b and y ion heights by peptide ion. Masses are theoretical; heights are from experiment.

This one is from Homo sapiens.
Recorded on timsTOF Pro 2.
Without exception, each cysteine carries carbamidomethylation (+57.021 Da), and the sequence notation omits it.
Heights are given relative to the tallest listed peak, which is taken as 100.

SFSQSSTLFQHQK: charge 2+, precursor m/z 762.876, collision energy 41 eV
235.108 70 b2
412.230 38 y3
537.230 46 b5
624.262 50 b6
687.357 69 y5
800.441 55 y6
901.489 54 y7
985.463 24 b9
988.521 38 y8
1075.553 100 y9
1203.612 26 y10
1290.644 21 y11

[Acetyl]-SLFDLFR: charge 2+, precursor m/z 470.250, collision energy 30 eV
322.187 14 y2
435.271 50 y3
550.298 100 y4
618.313 19 b5
697.367 78 y5
810.451 39 y6

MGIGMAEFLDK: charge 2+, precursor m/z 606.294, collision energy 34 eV
262.140 9 y2
302.153 6 b3
359.175 6 b4
375.224 8 y3
490.215 7 b5
522.292 22 y4
651.335 2 y5
690.295 5 b7
722.372 47 y6
853.412 20 y7
910.434 100 y8
950.447 4 b9
1023.518 14 y9
1080.539 23 y10

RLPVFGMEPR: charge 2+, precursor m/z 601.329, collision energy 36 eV
270.192 41 b2
272.172 100 y2
401.214 45 y3
466.314 31 b4
532.255 25 y4
589.276 30 y5
613.382 34 b5
670.404 42 b6
736.345 68 y6
801.444 11 b7
835.413 33 y7
930.487 46 b8
932.466 65 y8
1027.539 25 b9
1045.550 40 y9

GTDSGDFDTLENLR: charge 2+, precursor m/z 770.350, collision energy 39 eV
288.203 28 y2
361.135 56 b4
402.246 79 y3
418.157 45 b5
531.289 90 y4
533.184 40 b6
644.373 100 y5
680.252 50 b7
745.420 67 y6
795.279 40 b8
860.447 67 y7
896.327 31 b9
1007.516 77 y8
1009.411 38 b10
1122.543 75 y9
1138.453 15 b11
1179.564 73 y10
1266.596 15 y11
1381.623 11 y12

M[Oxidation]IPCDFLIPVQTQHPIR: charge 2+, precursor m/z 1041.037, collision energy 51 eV
261.127 30 b2
358.180 85 b3
385.256 40 y3
633.237 45 b5
650.373 43 y5
751.421 20 y6
780.305 38 b6
879.480 21 y7
893.390 54 b7
978.548 20 y8
1006.474 35 b8
1075.601 100 y9
1188.685 52 y10
1448.837 35 y12

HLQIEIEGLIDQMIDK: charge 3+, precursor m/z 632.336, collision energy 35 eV
251.150 29 b2
262.140 19 y2
311.171 26 b5^2+
375.224 19 y3
379.209 4 b3
432.235 28 b7^2+
460.745 20 b8^2+
488.263 17 y8^2+
492.293 42 b4
506.264 21 y4
573.830 22 b10^2+
621.336 68 b5
631.343 13 b11^2+
634.323 43 y5
695.372 13 b12^2+
734.420 46 b6
749.350 100 y6
862.434 33 y7
863.462 13 b7
920.484 61 b8
975.518 35 y8
1032.539 30 y9
1033.568 21 b9
1146.652 5 b10
1161.582 26 y10
1274.666 5 y11

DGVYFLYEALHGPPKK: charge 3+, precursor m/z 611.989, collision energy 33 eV
272.124 15 b3
424.261 18 y8^2+
435.187 10 b4
469.313 30 y4
488.782 25 y9^2+
526.335 12 y5
570.314 45 y10^2+
582.256 12 b5
626.856 59 y11^2+
663.394 45 y6
695.340 13 b6
700.390 36 y12^2+
776.478 10 y7
781.922 100 y13^2+
847.515 10 y8
858.403 29 b7
976.557 24 y9
1139.621 20 y10
1252.705 32 y11